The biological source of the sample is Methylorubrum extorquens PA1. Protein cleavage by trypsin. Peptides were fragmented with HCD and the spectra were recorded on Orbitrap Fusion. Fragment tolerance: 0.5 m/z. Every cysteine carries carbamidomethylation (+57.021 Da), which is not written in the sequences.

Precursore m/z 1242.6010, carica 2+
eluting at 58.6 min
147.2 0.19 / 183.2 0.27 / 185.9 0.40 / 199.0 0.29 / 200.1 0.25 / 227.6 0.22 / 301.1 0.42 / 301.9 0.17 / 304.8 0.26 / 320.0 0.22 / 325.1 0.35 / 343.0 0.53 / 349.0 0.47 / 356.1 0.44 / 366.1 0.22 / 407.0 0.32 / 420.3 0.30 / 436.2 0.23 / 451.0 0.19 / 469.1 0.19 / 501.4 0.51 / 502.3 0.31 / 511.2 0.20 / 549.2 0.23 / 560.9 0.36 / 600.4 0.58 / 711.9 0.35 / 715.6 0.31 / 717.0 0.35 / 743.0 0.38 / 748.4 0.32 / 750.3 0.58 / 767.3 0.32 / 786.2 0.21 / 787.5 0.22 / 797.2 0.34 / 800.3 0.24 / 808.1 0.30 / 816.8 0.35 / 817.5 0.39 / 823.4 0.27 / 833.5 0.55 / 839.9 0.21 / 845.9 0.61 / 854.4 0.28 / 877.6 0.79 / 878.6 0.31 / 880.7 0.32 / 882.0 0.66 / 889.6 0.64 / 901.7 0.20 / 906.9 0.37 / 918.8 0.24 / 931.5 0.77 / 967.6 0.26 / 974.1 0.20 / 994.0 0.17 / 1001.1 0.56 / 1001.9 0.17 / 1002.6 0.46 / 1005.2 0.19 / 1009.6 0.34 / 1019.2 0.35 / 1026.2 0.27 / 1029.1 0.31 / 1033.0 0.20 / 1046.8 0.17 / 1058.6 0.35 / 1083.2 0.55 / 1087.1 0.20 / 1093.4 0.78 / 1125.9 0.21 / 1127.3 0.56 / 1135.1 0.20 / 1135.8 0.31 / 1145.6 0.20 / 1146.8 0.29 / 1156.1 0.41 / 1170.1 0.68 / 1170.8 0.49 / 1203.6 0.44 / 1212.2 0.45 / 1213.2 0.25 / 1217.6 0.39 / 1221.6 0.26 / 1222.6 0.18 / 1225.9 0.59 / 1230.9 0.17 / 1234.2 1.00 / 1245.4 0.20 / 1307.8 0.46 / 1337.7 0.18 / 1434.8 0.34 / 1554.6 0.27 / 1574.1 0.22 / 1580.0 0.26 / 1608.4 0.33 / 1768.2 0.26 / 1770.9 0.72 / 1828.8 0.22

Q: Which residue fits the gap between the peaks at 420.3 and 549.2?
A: The gap comes to 128.9. The residue that fits is glutamate (E), residue mass 129.0.

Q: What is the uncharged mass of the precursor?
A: 2483.187 Da, found by subtracting 1.00728 from the m/z and multiplying the difference by 2.

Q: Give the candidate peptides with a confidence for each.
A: KGDTVVDTDEYIRDGATVEAMAK - almost certain

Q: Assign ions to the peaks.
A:
147.2 y_1
185.9 b_2
301.1 b_3
349.0 y_3
420.3 y_4
501.4 b_5
549.2 y_5
600.4 b_6
715.6 b_7
877.6 y_9
878.6 y_9 13C
931.5 b_9
1033.0 b_19(2+) or y_19-18(2+)

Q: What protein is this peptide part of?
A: Beta-ketothiolase (KEC54_19050, A0AAX3WAP5), residues 210 to 232; the same sequence is also encoded elsewhere (other genes: 1).

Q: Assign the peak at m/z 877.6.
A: You are looking at y_9 at m/z 877.6, which corresponds to the last 9 residues (GATVEAMAK), charge 1+.

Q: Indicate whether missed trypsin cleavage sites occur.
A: 2 missed, following K1 and R13.